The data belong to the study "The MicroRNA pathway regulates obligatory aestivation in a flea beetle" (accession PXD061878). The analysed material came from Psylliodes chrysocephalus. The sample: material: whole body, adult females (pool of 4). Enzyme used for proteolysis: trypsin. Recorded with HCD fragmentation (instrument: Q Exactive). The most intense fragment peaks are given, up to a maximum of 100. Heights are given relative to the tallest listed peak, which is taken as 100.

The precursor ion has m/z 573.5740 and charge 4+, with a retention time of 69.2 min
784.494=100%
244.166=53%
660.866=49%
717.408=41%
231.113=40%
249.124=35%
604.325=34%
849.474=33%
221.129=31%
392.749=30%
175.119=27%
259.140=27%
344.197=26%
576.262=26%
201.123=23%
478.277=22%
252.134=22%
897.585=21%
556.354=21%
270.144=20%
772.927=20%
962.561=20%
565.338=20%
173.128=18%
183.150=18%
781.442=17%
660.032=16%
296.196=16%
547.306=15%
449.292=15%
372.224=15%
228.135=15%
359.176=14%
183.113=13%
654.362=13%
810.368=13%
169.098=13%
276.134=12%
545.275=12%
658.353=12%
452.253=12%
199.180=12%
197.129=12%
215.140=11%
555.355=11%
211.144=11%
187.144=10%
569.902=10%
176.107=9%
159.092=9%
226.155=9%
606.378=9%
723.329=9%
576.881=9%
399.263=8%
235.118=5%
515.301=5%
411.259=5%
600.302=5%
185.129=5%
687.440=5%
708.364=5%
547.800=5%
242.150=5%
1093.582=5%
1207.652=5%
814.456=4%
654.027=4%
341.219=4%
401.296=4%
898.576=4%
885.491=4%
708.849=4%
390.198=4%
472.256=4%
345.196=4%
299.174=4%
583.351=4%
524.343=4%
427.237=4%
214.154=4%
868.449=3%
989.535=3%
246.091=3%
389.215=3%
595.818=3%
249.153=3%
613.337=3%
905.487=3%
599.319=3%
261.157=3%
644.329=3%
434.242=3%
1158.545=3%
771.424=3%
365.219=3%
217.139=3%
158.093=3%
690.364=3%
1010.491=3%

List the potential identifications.
1. VTIPATFQIINMLGWKPHPK: 99%

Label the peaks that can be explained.
* 159.092 = immonium W
* 173.128 = a2
* 183.113 = b2-H2O
* 201.123 = b2
* 226.155 = y2-H2O
* 244.166 = y2
* 252.134 = PAT-H2O internal
* 270.144 = PAT internal
* 296.196 = b3-H2O
* 341.219 = IIN internal
* 359.176 = INM internal
* 411.259 = b4
* 472.256 = IINM internal
* 478.277 = y4
* 545.275 = PATFQ internal
* 547.306 = y9^2+
* 565.338 = b6-H2O
* 583.351 = b6
* 595.818 = y10-NH3^2+
* 604.325 = y10^2+
* 606.378 = y5
* 658.353 = PATFQI internal
* 660.032 = y17^3+
* 660.866 = y11^2+
* 717.408 = y12^2+
* 772.927 = y13-NH3^2+
* 781.442 = y13^2+
* 849.474 = y7
* 905.487 = y15^2+
* 962.561 = y8
* 989.535 = y17^2+
* 1093.582 = y9
* 1207.652 = y10